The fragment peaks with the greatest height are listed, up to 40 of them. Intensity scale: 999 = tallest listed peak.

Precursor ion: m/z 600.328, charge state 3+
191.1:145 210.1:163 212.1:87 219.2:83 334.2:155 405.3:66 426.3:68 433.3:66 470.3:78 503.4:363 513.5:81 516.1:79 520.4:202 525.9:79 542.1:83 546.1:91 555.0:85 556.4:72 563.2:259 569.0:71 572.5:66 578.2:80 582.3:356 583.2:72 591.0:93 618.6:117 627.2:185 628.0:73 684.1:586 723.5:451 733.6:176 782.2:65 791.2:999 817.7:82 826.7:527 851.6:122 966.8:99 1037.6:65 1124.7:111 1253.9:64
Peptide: FADVLESADKPLLQPR, almost certain
Calculated mass: 1797.9625 Da; Intensity explained: 64%; Bonds covered: 11 of 15; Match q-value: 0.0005; Observed mass: 1797.962 Da; Order not fixed by the main ion series: P11-L12, L13-R16
Ions assigned:
191.1 145 ?
210.1 163 ?
212.1 87 ?
219.2 83 b2
334.2 155 b3
405.3 66 a4
426.3 68 y7²⁺
433.3 66 b4
470.3 78 ?
503.4 363 ?
513.5 81 y4
516.1 79 ?
520.4 202 ?
525.9 79 ?
542.1 83 ?
546.1 91 ?
555.0 85 ?
556.4 72 ?
563.2 259 y10²⁺
569.0 71 ?
572.5 66 ?
578.2 80 ?
582.3 356 ?
583.2 72 ?
591.0 93 ?
618.6 117 y11-H2O²⁺
627.2 185 y11²⁺
628.0 73 ?
684.1 586 y12²⁺
723.5 451 y6
733.6 176 y13²⁺
782.2 65 ?
791.2 999 y14²⁺
817.7 82 y15-H2O²⁺
826.7 527 y15²⁺
851.6 122 y7
966.8 99 y8
1037.6 65 y9
1124.7 111 y10
1253.9 64 y11

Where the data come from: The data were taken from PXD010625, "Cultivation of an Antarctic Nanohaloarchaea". Proteins were cut into peptides with trypsin. MS used: Orbitrap Fusion Lumos. Fragments were measured at unit resolution, so match them within 0.5 m/z.